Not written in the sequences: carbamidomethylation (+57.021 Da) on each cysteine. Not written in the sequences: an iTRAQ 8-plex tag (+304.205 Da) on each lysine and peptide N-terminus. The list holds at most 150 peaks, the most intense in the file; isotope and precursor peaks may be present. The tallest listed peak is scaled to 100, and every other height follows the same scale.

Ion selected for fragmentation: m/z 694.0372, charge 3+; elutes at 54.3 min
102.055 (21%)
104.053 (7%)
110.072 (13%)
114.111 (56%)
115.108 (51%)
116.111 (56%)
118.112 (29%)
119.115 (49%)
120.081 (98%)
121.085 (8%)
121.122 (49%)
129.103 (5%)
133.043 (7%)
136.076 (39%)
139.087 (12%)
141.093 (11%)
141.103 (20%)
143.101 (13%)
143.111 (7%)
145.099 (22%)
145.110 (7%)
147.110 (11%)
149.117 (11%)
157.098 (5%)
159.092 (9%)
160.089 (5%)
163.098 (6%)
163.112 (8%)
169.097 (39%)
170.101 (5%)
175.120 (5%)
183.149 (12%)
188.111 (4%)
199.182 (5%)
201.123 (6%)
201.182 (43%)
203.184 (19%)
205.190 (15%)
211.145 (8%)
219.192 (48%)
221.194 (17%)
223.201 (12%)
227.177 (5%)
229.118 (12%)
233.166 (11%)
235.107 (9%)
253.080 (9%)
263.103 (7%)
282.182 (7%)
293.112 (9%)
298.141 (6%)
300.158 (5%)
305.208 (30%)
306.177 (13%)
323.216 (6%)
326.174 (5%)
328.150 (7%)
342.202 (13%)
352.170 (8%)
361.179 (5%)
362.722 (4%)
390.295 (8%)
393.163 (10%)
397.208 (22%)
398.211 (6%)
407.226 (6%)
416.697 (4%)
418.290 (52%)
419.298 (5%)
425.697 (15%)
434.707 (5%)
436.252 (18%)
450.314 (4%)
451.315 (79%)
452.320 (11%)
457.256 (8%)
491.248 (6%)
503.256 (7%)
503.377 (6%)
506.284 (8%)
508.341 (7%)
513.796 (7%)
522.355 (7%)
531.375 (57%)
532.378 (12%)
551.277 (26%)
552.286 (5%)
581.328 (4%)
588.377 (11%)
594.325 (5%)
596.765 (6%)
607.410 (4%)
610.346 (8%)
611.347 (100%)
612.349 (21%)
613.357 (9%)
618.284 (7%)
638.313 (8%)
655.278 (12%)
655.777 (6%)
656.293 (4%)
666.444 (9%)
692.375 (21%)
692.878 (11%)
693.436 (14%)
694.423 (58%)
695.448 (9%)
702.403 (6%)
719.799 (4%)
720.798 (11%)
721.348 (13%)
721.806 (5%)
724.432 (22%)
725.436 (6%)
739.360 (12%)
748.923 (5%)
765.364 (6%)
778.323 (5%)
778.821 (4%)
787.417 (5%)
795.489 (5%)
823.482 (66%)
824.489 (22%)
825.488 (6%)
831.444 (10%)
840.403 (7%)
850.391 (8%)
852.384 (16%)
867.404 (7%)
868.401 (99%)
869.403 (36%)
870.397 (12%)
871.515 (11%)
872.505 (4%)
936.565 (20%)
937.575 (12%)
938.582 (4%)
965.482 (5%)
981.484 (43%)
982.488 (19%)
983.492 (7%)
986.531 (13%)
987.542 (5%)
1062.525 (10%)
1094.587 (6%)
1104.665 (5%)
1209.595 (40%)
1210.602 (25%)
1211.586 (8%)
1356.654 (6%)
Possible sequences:
1. MDSTEILDFICK: confident
Calculated mass: 2079.0842 Da
Error: +2.7 ppm
Matched intensity: 41%
From protein: Geranylgeranyl transferase type-2 subunit beta (C7M84_013959, A0A423SUT9)
Protein positions: 66-77
Protein's organism: Penaeus vannamei
Observed mass: 2079.090 Da
Order not fixed by the main ion series: none
Annotated peaks: 611.347 -> y2 | 868.401 -> b5 | 451.315 -> y1 | 114.111 -> reporter ion | 116.111 -> reporter ion | 115.108 -> reporter ion | 121.122 -> reporter ion | 119.115 -> reporter ion | 981.484 -> b6 | 1209.595 -> b8 | 869.403 -> b5 isotope | 118.112 -> reporter ion | 551.277 -> b2 | 1210.602 -> b8 isotope | 724.432 -> y3 | 102.055 -> Imm-E | 612.349 -> y2 isotope | 982.488 -> b6 isotope | 436.252 -> b1 | 306.177 -> y2++ | 721.348 -> b4-H2O | 986.531 -> y5 | 342.202 -> internal-ILD | 739.360 -> b4 | 452.320 -> y1 isotope | 613.357 -> y2 2nd isotope | 850.391 -> b5-H2O | 638.313 -> b3 | 104.053 -> Imm-M | 983.492 -> b6 2nd isotope | 133.043 -> Imm-C(cam) | 840.403 -> a5 | 1356.654 -> b9 | 725.436 -> y3 isotope | 594.325 -> y2-NH3 | 987.542 -> y5 isotope | 552.286 -> b2 isotope | 362.722 -> y3++

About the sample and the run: Sample organism: Penaeus vannamei. Proteins were cut into peptides with trypsin. The measurements were made on Q Exactive HF.